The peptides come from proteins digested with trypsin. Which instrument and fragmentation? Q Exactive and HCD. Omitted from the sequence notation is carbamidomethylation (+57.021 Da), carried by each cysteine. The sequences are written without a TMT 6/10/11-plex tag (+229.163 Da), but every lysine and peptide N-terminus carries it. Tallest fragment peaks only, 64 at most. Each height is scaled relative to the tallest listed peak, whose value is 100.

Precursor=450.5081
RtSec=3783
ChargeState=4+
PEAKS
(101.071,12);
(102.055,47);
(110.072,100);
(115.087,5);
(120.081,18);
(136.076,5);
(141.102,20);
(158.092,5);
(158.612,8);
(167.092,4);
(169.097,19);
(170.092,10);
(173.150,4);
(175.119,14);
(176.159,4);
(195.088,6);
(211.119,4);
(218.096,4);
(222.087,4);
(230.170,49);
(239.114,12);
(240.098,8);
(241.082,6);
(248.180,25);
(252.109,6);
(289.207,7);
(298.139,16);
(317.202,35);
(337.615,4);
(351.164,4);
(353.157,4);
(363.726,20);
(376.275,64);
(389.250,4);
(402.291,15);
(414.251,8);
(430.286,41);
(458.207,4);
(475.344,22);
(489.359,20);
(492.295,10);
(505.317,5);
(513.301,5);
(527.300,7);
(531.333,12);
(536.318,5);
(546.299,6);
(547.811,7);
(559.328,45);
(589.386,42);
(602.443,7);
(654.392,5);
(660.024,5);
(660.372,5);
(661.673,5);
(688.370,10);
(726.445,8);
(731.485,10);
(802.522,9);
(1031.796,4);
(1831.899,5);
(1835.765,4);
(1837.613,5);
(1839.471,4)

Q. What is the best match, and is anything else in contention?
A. SLEEQGVTHNVK (prob. 0.99)

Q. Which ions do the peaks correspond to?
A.
101.071 → Q immonium
102.055 → E immonium
110.072 → H immonium
211.119 → int TH-CO
230.170 → whole tag
239.114 → int TH
252.109 → int HN
289.207 → a1
317.202 → b1
353.157 → int THN
363.726 → y4++
376.275 → y1
402.291 → a2
414.251 → y5++
430.286 → b2
475.344 → y2
492.295 → y7++
531.333 → a3
547.811 → y8-NH3++
559.328 → b3
589.386 → y3
660.372 → a4
688.370 → b4
726.445 → y4

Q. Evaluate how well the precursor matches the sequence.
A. The computed m/z is 450.5070; the error is therefore +2.4 ppm.

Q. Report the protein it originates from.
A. NEDD8 ultimate buster 1 (Nub1, P54729), residues 142 to 153.